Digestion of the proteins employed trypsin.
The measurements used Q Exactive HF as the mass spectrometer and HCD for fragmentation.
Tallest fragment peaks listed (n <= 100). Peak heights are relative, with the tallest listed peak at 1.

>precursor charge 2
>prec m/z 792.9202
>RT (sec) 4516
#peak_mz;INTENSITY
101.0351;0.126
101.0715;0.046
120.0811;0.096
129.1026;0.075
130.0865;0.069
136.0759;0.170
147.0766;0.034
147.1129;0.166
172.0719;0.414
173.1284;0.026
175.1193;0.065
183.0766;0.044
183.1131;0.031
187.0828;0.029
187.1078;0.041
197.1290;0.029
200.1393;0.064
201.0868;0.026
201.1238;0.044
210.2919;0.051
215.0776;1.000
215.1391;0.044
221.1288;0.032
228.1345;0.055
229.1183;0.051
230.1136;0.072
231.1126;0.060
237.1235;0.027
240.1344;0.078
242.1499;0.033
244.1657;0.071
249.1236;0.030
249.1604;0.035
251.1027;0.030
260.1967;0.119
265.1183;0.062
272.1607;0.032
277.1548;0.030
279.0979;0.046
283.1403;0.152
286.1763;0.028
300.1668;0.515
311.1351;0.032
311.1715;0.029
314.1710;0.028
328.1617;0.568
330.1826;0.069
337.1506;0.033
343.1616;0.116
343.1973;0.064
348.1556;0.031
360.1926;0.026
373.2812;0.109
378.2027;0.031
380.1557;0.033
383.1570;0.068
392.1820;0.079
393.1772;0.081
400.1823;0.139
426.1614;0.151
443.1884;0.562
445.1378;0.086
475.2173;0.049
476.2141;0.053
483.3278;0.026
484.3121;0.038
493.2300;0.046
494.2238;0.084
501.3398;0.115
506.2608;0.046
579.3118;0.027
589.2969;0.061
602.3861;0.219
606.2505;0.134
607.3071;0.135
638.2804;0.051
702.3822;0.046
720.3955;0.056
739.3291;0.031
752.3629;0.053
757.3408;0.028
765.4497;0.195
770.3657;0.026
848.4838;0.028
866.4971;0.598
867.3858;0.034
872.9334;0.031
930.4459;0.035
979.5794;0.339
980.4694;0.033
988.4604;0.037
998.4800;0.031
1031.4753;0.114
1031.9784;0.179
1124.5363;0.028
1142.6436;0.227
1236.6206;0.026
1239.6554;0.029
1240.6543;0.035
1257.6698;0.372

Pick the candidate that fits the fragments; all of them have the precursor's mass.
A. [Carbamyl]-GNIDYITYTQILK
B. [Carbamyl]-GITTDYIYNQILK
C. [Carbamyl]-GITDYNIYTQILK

A fits best.

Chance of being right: 90%
Annotated peaks: [(147.11, "y1"), (260.20, "y2"), (373.28, "y3"), (501.34, "y4"), (602.39, "y5"), (765.45, "y6"), (866.50, "y7"), (979.58, "y8"), (1142.64, "y9"), (1257.67, "y10"), (101.04, "b1"), (215.08, "b2"), (328.16, "b3"), (443.19, "b4"), (606.25, "b5"), (129.10, "y1-H2O"), (130.09, "y1-NH3"), (483.33, "y4-H2O"), (484.31, "y4-NH3"), (848.48, "y7-H2O"), (1239.66, "y10-H2O"), (1240.65, "y10-NH3"), (311.14, "b3-NH3"), (426.16, "b4-NH3"), (187.08, "a2"), (300.17, "a3"), (197.13, "int. IT-H2O"), (200.14, "int. NI-CO"), (201.12, "int. ID-CO"), (215.14, "int. IT"), (228.13, "int. NI"), (229.12, "int. ID"), (230.11, "int. TQ"), (237.12, "int. TY-CO"), (242.15, "int. QI"), (249.16, "int. YI-CO"), (251.10, "int. DY-CO"), (265.12, "int. TY"), (277.15, "int. YI"), (279.10, "int. DY"), (343.16, "int. NID"), (343.20, "int. TQI"), (360.19, "int. YIT-H2O"), (378.20, "int. YIT"), (392.18, "int. IDY"), (393.18, "int. YTQ"), (493.23, "int. DYIT"), (494.22, "int. TYTQ"), (506.26, "int. YTQI"), (101.07, "imm Q"), (136.08, "imm Y")]